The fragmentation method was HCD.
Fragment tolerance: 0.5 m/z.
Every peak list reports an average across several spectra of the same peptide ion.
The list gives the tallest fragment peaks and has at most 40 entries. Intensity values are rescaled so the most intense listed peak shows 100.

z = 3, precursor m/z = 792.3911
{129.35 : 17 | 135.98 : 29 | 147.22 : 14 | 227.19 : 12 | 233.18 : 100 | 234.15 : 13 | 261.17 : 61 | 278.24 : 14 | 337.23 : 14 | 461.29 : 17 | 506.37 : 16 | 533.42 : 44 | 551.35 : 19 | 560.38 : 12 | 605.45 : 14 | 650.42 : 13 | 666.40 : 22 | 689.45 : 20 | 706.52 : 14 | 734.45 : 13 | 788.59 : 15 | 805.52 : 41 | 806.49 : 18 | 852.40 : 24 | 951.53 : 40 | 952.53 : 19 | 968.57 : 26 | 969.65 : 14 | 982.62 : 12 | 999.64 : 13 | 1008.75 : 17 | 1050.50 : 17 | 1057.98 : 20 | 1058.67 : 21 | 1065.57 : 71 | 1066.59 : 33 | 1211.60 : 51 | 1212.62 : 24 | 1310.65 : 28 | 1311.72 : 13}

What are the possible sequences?
1) FLVADGAHVDADVPYAEVEVMK	high

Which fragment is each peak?
233.18 [a2] | 1065.57 [y9] | 261.17 [b2] | 1211.60 [b12] | 533.42 [y9^2+] | 805.52 [y7] | 951.53 [y8-NH3] | 1066.59 [y9 13C] | 135.98 [immonium Y] | 1310.65 [b13] | 968.57 [y8] | 1212.62 [b12 13C] | 1057.98 [y20^2+] | 952.53 [y8-NH3 13C] | 806.49 [y7 13C] | 1008.75 [y19^2+] | 506.37 [y4] | 147.22 [y1] | 969.65 [y8 13C] | 278.24 [y2] | 605.45 [y5] | 1311.72 [b13 13C] | 734.45 [y6] | 999.64 [y19-H2O^2+]

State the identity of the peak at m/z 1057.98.
m/z 1057.98 is due to y20^2+, that is, the last 20 residues (VADGAHVDADVPYAEVEVMK), charge 2+.

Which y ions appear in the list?
y1, y2, y4, y5, y6, y7, y8, y9, y19 and y20.

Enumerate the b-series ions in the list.
b2, b12 and b13.